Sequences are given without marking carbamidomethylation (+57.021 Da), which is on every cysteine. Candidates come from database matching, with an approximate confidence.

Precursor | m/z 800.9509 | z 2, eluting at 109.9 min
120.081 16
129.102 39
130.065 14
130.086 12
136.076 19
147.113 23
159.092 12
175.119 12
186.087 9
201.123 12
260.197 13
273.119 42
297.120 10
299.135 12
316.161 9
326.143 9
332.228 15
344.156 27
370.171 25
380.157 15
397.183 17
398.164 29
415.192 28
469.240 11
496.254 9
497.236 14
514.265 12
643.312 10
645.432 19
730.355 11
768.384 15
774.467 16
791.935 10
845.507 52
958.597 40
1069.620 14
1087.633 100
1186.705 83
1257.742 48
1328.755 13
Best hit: TGNAAVELAESLLGKK [confident]
Elemental formula: C69H121N19O24; Theoretical neutral mass: 1599.8832 Da; Mass error: +2.5 ppm; Bonds covered: 10 of 15; From protein: Arginase (BATR1942_18215, A0ABM5M2T5); Neutral mass: 1599.887 Da
Explained peaks: 147.11 [y(1)]; 332.23 [y(3)]; 645.43 [y(6)]; 774.47 [y(7)]; 845.51 [y(8)]; 958.60 [y(9)]; 1087.63 [y(10)]; 1186.71 [y(11)]; 1257.74 [y(12)]; 273.12 [b(3)]; 344.16 [b(4)]; 415.19 [b(5)]; 514.27 [b(6)]; 129.10 [y(1)-H2O]; 130.09 [y(1)-NH3]; 1069.62 [y(10)-H2O]; 326.14 [b(4)-H2O]; 397.18 [b(5)-H2O]; 398.16 [b(5)-NH3]; 496.25 [b(6)-H2O]; 497.24 [b(6)-NH3]; 316.16 [a(4)]; 791.94 [precursor-H2O++]; 186.09 [internal NA]; 201.12 [internal SL]

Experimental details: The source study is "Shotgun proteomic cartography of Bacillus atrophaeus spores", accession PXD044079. Taxonomy: Bacillus atrophaeus ATCC 9372. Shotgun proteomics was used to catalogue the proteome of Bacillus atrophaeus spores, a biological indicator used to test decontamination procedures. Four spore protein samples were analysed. Sample conditions: strain: ATCC 9372; material: spores; extract: SDS-PAGE single band, trypsin digest. The sample was digested using trypsin. Acquisition instrument: Q Exactive HF.